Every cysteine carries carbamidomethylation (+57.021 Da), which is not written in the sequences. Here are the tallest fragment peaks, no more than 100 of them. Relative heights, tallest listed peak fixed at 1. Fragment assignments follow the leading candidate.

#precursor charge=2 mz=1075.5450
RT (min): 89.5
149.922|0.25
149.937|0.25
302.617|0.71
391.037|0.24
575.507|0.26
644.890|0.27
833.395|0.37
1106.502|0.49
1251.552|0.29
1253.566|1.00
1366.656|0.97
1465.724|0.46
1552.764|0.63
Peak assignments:
833.395 → y7+
1106.502 → y9+
1253.566 → y10+
1366.656 → y11+
1465.724 → y12+
1552.764 → y13+
Top candidate: AAIDGGLSVIFCIGETLEER
Estimated confidence: highly likely, 90%
Formula: C93H152N24O32S | Theoretical neutral mass: 2149.0725 Da | Precursor error: +1.4 ppm | Bond coverage: 6 of 19 | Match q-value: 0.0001 | Protein: Triosephosphate isomerase (ASPBRDRAFT_165916, A0A1L9UZR2) | Location: 114-133 | Taxon: Aspergillus brasiliensis | Precursor neutral mass: 2149.075 Da

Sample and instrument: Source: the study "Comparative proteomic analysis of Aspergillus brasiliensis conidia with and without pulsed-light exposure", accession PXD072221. Source organism: Aspergillus brasiliensis CBS 101740. The sample: strain: CBS 101740; material: conidia; treatment: untreated control; dose: 0 J/cm2. Digestion protease: trypsin. Measurements were performed with Q Exactive HF as the instrument.